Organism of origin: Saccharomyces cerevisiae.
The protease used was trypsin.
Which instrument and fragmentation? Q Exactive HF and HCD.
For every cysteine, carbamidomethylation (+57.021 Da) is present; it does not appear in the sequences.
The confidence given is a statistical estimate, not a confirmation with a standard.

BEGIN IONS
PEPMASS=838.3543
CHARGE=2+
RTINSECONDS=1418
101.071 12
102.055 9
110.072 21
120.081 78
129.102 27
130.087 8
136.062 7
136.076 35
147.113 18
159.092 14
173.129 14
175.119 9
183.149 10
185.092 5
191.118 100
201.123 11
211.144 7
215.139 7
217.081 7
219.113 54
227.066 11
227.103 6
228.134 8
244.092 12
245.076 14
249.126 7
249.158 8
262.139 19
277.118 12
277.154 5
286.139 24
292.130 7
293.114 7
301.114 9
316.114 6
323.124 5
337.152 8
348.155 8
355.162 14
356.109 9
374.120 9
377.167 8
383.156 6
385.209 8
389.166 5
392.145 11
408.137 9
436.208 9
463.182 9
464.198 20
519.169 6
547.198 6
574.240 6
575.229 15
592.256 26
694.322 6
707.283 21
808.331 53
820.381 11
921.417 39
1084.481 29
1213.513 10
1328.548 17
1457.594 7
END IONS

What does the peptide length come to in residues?
It contains 14 residues.

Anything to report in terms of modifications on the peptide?
No modification to report.

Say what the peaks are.
191.118 is a2; 120.081 is imm F; 219.113 is b2; 808.331 is y7; 921.417 is y8; 136.076 is imm Y; 1084.481 is y9; 129.102 is y1-H2O; 592.256 is y5; 707.283 is y6; 464.198 is y4; 262.139 is y2; 147.113 is y1; 1328.548 is y11; 575.229 is y5-NH3; 245.076 is internal ED; 277.118 is internal FE; 101.071 is imm Q; 244.092 is internal DQ; 392.145 is internal FED; 227.066 is internal ED-H2O; 1213.513 is y10; 408.137 is internal DEY; 374.120 is internal EDE; 356.109 is internal EDE-H2O; 463.182 is b4; 102.055 is imm E; 130.087 is y1-NH3; 377.167 is y3; 348.155 is b3; 249.158 is internal YL-CO; 215.139 is internal LT; 293.114 is internal EY; 217.081 is internal TD; 1457.594 is y12; 277.154 is internal YL

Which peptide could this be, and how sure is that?
AFEDEYLTDQSDDK
Conf.: 0.99

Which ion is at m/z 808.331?
m/z 808.331 is labelled y7, which refers to the last 7 residues (TDQSDDK), charge 1+.

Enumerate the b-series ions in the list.
b2, b3 and b4.

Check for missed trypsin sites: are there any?
No missed cleavages.